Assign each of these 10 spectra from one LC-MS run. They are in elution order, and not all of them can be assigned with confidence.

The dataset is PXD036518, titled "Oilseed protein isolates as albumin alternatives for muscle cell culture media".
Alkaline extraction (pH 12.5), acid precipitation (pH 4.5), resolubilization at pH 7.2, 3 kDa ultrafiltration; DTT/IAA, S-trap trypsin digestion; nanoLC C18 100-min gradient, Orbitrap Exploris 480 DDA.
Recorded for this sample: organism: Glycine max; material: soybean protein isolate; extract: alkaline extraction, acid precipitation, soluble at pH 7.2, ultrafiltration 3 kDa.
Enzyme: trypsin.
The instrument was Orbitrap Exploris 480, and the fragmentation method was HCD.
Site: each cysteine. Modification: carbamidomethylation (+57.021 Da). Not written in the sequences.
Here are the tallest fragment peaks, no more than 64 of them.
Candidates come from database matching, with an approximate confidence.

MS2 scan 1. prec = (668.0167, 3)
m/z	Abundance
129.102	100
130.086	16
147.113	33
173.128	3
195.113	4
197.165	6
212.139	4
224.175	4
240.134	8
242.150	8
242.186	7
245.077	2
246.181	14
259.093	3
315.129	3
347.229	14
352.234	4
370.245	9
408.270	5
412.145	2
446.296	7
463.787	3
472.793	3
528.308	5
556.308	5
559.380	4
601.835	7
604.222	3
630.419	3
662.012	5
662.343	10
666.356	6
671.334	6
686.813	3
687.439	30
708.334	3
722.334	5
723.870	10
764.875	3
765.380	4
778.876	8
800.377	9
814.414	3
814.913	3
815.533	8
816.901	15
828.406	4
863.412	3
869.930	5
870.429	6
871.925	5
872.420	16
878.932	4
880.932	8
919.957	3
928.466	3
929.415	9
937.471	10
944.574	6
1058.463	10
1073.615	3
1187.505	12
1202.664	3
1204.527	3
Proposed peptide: KLQGEN(+0.98)EEEEKGAIVTVK
Probability: 99%
Molecular formula: C85H144N22O33
Explained peaks: y1-H2O (129.102) | y1-NH3 (130.086) | y1 (147.113) | b2-H2O (224.175) | LQ internal (242.150) | b2 (242.186) | EN(+0.98) internal (245.077) | y2 (246.181) | EE internal (259.093) | QGE internal (315.129) | y3 (347.229) | b3-H2O (352.234) | b3 (370.245) | y8++ (408.270) | y4 (446.296) | y9-H2O++ (463.787) | y9++ (472.793) | y10-H2O++ (528.308) | b5 (556.308) | y5 (559.380) | y11++ (601.835) | y6 (630.419) | prec-H2O+++ (662.012) | prec-NH3+++ (662.343) | y12++ (666.356) | b6 (671.334) | b12++ (686.813) | y7 (687.439) | b13++ (722.334) | y13++ (723.870) | b14++ (778.876) | b7 (800.377) | y8 (815.533) | y15++ (816.901) | b15++ (828.406) | b16-H2O++ (869.930) | b16-H2O++ 13C (870.429) | y16-H2O++ (871.925) | y16-NH3++ (872.420) | b16++ (878.932) | y16++ (880.932) | b17-NH3++ (919.957) | b17++ (928.466) | b8 (929.415) | y17++ (937.471) | y9 (944.574) | b9 (1058.463) | y10 (1073.615) | b10 (1187.505) | y11 (1202.664)

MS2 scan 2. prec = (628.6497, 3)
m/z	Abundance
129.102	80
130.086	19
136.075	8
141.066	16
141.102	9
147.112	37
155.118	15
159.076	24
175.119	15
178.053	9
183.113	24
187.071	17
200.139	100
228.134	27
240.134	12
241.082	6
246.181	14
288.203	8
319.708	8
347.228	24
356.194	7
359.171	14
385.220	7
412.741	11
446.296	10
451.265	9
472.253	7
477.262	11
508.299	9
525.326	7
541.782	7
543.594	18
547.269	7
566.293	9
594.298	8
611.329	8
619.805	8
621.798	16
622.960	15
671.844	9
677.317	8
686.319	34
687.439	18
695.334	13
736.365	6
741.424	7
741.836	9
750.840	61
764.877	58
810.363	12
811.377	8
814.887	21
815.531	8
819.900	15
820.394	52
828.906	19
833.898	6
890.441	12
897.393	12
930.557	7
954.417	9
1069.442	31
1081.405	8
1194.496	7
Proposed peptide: NLQGEN(-17.03)EGEDKGAIVTVK
Probability: 70%
Other possibilities: none of these, 30%
Explained peaks: y1-H2O (129.102) | y1-NH3 (130.086) | y1 (147.112) | a2 (200.139) | b2 (228.134) | y2 (246.181) | y3 (347.228) | b3 (356.194) | y4 (446.296) | y13++ (671.844) | y7 (687.439) | y14++ (736.365) | y15++ (764.877) | b16-NH3++ (811.377) | y8 (815.531) | y16-NH3++ (820.394) | y16++ (828.906) | y9 (930.557)

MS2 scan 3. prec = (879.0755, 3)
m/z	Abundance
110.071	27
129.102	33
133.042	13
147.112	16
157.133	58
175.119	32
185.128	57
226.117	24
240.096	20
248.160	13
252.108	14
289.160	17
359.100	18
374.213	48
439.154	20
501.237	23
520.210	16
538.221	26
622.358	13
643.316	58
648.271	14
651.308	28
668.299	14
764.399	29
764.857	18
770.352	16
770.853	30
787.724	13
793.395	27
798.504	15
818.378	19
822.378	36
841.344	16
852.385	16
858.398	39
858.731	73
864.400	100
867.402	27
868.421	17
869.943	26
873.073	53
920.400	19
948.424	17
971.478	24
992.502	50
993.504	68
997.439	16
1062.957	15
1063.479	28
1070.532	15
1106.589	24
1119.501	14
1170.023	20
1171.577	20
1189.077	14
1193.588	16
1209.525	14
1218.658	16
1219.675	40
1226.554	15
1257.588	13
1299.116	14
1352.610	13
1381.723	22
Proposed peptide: AILTLVNNDDRDSYNLHPGDAQR with a calcium ion in place of two protons (+37.947 Da); the site is not settled
Probability: 40%
Other possibilities: none of these, 60%
Explained peaks: imm(H) (110.071) | a2 (157.133) | y1 (175.119) | b2 (185.128) | y3 (374.213) | y6 (643.316) | y13++ (764.857) | y14++ (822.378) | prec-H2O+++ (873.073) | y11 (1257.588)

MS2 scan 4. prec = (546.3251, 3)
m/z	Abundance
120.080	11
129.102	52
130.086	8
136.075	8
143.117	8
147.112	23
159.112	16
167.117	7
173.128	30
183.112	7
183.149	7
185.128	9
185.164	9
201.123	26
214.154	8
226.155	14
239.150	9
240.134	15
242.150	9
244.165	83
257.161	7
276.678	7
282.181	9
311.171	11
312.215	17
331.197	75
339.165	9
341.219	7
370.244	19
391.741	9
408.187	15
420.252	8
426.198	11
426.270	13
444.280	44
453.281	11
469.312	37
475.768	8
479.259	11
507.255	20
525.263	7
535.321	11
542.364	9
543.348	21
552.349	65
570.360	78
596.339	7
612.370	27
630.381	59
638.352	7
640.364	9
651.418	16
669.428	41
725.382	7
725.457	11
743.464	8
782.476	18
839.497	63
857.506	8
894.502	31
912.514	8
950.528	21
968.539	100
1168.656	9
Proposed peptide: unassigned

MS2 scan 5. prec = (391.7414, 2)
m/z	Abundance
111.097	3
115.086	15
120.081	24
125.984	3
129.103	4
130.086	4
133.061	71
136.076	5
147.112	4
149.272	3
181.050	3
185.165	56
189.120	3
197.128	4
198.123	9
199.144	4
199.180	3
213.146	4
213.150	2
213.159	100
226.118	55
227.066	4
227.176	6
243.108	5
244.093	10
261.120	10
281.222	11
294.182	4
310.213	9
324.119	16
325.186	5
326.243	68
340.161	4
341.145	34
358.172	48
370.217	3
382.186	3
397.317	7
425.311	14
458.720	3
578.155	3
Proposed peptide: VLIVPQN
Probability: 98%
Molecular formula: C36H63N9O10
Termini: one end was not made by the enzyme
Explained peaks: y1 (133.061) | a2 (185.165) | VP internal (197.128) | PQ-CO internal (198.123) | LI-CO internal (199.180) | b2 (213.159) | PQ internal (226.118) | LI internal (227.176) | y2-H2O (243.108) | y2-NH3 (244.093) | y2 (261.120) | IVP internal (310.213) | VPQ internal (325.186) | b3 (326.243) | y3-H2O (340.161) | y3-NH3 (341.145) | y3 (358.172) | a4 (397.317) | b4 (425.311)

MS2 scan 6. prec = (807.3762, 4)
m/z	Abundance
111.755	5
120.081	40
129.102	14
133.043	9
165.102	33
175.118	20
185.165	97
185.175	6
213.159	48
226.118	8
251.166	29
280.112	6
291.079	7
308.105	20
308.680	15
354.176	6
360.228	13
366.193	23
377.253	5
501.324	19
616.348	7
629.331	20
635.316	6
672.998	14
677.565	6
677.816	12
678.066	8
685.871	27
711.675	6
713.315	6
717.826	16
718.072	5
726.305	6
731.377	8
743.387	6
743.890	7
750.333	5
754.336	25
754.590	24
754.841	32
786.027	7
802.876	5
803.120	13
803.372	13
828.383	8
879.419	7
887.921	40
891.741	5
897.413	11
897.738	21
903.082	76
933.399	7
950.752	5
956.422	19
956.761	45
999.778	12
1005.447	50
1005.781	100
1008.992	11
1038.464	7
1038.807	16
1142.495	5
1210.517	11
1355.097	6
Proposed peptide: LVFCPQQAEDNKCEDIGIQIDDDGIRR with a sodium ion in place of a proton (+21.982 Da); the site is not settled
Probability: 90%
Explained peaks: imm(F) (120.081) | imm(C(cam)) (133.043) | y1 (175.118) | a2 (185.165) | b2 (213.159) | PQ internal (226.118) | y4++ (251.166) | FC-CO internal (280.112) | FC internal (308.105) | y5++ (308.680) | PQQ internal (354.176) | b3 (360.228) | y6++ (366.193) | y4 (501.324) | y5 (616.348) | y11++ (629.331) | y17+++ (672.998) | y12++ (685.871) | b12-H2O++ (717.826) | y6 (731.377) | y13++ (743.387) | y13++ 13C (743.890) | y25++++ (754.336) | y25++++ 13C (754.590) | y25++++ 13C2 (754.841) | prec-H2O++++ (802.876) | prec-NH3++++ (803.120) | prec-NH3++++ 13C (803.372) | y15++ (887.921) | y23+++ (903.082) | y24+++ (956.422) | y24+++ 13C (956.761) | y25+++ (1005.447) | y25+++ 13C (1005.781) | y17++ (1008.992) | y26+++ (1038.464) | y26+++ 13C (1038.807) | b10 (1210.517)

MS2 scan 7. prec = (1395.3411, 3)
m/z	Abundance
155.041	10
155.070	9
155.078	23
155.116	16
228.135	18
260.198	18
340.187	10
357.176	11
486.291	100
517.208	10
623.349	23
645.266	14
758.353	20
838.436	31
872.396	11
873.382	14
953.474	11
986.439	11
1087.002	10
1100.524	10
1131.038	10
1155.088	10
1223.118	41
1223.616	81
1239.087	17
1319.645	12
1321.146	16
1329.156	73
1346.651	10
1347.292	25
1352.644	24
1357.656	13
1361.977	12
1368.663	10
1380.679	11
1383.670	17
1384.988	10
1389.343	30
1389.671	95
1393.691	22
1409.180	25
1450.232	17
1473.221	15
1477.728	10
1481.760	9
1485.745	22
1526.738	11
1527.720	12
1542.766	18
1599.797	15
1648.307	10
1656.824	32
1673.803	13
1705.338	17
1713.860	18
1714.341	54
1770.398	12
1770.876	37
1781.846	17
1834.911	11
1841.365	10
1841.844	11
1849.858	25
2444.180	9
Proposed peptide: LNECQLNNLN(+0.98)ALEPDHRVESEGGLIQTWNSQHPELK
Probability: 40%
Other possibilities: none of these, 60%
Explained peaks: b2 (228.135) | y2 (260.198) | LEP internal (340.187) | b3 (357.176) | y4 (486.291) | b4 (517.208) | y5 (623.349) | b5 (645.266) | b6 (758.353) | y7 (838.436) | b7 (872.396) | y17-H2O++ (953.474) | b8 (986.439) | b19++ (1131.038) | y21++ (1223.118) | y21++ 13C (1223.616) | b21++ (1239.087) | y34+++ (1319.645) | y23++ (1329.156) | b24++ (1352.644) | y35+++ (1357.656) | b12-H2O (1380.679) | prec-H2O+++ (1389.343) | prec-NH3+++ (1389.671) | y24++ (1393.691) | b25++ (1409.180) | y25++ (1450.232) | b26++ (1473.221) | y26++ (1485.745) | b13 (1527.720) | y28++ (1599.797) | y29-NH3++ (1648.307) | y29++ (1656.824) | b29++ (1673.803) | y30-NH3++ (1705.338) | y30++ (1713.860) | y31++ (1770.398) | b32-NH3++ (1841.365) | b32++ (1849.858)

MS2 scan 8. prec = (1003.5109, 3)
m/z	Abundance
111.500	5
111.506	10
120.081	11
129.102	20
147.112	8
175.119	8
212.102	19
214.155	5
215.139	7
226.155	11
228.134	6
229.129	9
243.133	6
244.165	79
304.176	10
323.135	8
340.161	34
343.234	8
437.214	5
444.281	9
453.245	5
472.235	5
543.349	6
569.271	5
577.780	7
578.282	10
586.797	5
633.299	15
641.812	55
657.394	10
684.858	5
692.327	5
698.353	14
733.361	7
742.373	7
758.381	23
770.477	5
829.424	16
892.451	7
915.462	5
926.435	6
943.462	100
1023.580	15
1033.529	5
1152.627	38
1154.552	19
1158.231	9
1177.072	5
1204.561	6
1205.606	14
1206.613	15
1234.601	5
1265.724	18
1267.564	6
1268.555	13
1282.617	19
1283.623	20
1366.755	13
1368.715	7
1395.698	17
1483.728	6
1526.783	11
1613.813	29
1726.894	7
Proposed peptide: FRLPEDANPNQISCTLEN(-17.03)GVLNVTVPK
Probability: 70%
Other possibilities: none of these, 30%
Explained peaks: imm(F) (120.081) | y1-H2O (129.102) | y1 (147.112) | NP internal (212.102) | TL internal (215.139) | y2-H2O (226.155) | LN internal (228.134) | LE internal (243.133) | y2 (244.165) | b2 (304.176) | PNQ internal (340.161) | y3 (343.234) | y4 (444.281) | PNQI internal (453.245) | b8++ (472.235) | y5 (543.349) | b10-NH3++ (569.271) | b10++ (577.780) | b11-NH3++ (633.299) | b11++ (641.812) | y6 (657.394) | b12++ (698.353) | b13-NH3++ (733.361) | b6 (758.381) | y7 (770.477) | b7 (829.424) | a8 (915.462) | b8-NH3 (926.435) | b8 (943.462) | y10 (1023.580) | y19++ (1033.529) | y11 (1152.627) | b10 (1154.552) | b11 (1282.617) | b11 13C (1283.623) | y13 (1366.755) | b12 (1395.698) | y14 (1526.783) | y15 (1613.813) | y16 (1726.894)

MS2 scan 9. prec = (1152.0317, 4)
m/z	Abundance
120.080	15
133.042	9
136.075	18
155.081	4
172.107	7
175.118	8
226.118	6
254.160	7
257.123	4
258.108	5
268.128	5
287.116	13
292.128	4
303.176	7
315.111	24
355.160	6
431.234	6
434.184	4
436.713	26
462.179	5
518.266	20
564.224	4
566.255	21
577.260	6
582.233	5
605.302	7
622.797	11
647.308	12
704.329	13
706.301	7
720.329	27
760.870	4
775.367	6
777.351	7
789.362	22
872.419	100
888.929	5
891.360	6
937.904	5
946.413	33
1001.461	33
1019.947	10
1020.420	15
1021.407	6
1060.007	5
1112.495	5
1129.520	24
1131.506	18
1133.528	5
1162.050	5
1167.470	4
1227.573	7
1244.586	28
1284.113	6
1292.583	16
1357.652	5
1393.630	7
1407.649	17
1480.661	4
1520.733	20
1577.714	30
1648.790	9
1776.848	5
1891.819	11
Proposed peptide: RPSYTN(+0.98)GPQEIYIQQGN(+0.98)GIFGMIFPGCPSTYQEPQESQQR
Probability: 98%
Molecular formula: C201H298N54O67S2
Explained peaks: imm(F) (120.080) | imm(C(cam)) (133.042) | imm(Y) (136.075) | GP internal (155.081) | y1 (175.118) | PQ internal (226.118) | b2 (254.160) | QQ internal (257.123) | QE internal (258.108) | YQ internal (292.128) | y2 (303.176) | PGC internal (315.111) | PQE internal (355.160) | y3 (431.234) | y7++ (436.713) | FPGC internal (462.179) | y4 (518.266) | PSYTN(+0.98) internal (564.224) | b10++ (566.255) | PSTYQ internal (577.260) | b5 (605.302) | b11++ (622.797) | y5 (647.308) | b12++ (704.329) | PSTYQE internal (706.301) | b6 (720.329) | b13++ (760.870) | y6 (775.367) | b7 (777.351) | y13++ (789.362) | y7 (872.419) | b15++ (888.929) | y16-NH3++ (937.904) | y16++ (946.413) | y8 (1001.461) | y17++ (1019.947) | b19++ (1060.007) | y9-NH3 (1112.495) | y9 (1129.520) | b10 (1131.506) | b21++ (1162.050) | b22++ (1227.573) | b11 (1244.586) | b23++ (1284.113) | y10 (1292.583) | b24++ (1357.652) | y11 (1393.630) | b12 (1407.649) | y12 (1480.661) | b13 (1520.733) | y13 (1577.714) | b14 (1648.790) | b15 (1776.848) | y16 (1891.819)

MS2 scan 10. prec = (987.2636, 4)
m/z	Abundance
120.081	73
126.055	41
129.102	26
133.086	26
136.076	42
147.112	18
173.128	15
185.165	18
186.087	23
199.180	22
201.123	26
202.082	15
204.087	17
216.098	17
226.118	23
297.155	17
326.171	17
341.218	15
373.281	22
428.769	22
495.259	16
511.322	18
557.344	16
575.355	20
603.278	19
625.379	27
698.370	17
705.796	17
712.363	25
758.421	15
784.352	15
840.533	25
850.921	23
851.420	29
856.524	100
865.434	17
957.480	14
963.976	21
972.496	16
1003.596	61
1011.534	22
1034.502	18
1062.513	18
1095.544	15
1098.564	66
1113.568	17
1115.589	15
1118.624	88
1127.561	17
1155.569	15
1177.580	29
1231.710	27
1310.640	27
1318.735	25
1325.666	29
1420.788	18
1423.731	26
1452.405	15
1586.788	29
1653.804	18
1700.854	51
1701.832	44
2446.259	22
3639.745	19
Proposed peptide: LRQNIGQNSSPDIYNPQAGSITTATSLDFPALW(+15.99)LLK
Probability: 40%
Other possibilities: none of these, 60%
Explained peaks: imm(F) (120.081) | y1-H2O (129.102) | imm(Y) (136.076) | y1 (147.112) | SI-CO internal (173.128) | GQ internal (186.087) | SI internal (201.123) | NS internal (202.082) | AGS internal (216.098) | PQ internal (226.118) | PQA internal (297.155) | PDI internal (326.171) | y3 (373.281) | y7++ (428.769) | y4-H2O (557.344) | y4 (575.355) | PDIYN internal (603.278) | b5 (625.379) | b13++ (712.363) | b15++ (850.921) | b15++ 13C (851.420) | y7 (856.524) | y8 (1003.596) | b9 (1011.534) | b20-NH3++ (1062.513) | b10 (1098.564) | y9 (1118.624) | b21++ (1127.561) | y10 (1231.710) | b12 (1310.640) | y11 (1318.735) | b13 (1423.731) | b14 (1586.788) | b15 (1700.854)